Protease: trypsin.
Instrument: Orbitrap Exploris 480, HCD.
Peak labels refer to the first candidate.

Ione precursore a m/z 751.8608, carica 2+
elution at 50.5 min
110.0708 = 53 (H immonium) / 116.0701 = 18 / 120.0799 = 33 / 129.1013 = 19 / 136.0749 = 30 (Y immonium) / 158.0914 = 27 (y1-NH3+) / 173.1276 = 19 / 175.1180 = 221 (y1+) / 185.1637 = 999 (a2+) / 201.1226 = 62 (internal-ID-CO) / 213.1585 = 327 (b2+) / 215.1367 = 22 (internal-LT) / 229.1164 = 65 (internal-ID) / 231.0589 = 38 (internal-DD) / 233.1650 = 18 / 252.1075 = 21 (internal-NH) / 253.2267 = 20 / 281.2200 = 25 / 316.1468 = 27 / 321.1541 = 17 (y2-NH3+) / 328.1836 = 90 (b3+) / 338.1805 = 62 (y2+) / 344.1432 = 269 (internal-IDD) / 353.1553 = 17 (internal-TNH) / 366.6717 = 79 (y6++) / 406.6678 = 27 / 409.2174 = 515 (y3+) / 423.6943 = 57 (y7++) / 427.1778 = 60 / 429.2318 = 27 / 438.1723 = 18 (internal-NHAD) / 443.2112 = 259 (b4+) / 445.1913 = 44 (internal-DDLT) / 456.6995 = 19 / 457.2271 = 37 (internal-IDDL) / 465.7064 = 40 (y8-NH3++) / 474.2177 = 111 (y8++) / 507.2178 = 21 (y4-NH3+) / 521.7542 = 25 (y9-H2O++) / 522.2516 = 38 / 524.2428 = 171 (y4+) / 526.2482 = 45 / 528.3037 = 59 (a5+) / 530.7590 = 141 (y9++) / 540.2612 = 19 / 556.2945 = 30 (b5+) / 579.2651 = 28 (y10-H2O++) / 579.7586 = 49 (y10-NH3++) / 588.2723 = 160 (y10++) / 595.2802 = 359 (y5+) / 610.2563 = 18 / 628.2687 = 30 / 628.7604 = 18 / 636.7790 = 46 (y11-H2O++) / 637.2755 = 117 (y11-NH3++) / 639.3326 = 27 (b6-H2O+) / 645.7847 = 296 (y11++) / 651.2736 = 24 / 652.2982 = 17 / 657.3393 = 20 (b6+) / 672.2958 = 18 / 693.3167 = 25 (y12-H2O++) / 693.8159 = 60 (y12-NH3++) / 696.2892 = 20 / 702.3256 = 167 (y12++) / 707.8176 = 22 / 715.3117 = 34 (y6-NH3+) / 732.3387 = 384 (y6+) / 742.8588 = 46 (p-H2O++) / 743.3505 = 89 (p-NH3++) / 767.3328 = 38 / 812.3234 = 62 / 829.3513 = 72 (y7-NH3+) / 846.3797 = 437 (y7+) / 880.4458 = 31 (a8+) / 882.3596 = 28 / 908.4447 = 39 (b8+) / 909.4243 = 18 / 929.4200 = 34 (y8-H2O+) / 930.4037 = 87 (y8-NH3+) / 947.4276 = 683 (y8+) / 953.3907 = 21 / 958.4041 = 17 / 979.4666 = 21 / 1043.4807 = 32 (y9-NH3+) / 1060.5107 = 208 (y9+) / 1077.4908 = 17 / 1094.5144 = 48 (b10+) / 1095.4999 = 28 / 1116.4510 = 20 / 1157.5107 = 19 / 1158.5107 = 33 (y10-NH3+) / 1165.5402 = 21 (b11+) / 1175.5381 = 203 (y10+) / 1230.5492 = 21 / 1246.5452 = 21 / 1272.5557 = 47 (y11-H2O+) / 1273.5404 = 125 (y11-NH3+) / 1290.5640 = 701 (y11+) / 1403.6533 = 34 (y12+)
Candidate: VIDDLTNHADAYR
Estimated confidence: very high, 99%
Modified residues: none
Elemental formula: C64H99N19O23
Intensity explained: 91%
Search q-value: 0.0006
Cleavage: one end was not made by the enzyme
Residues whose order the peaks leave open: none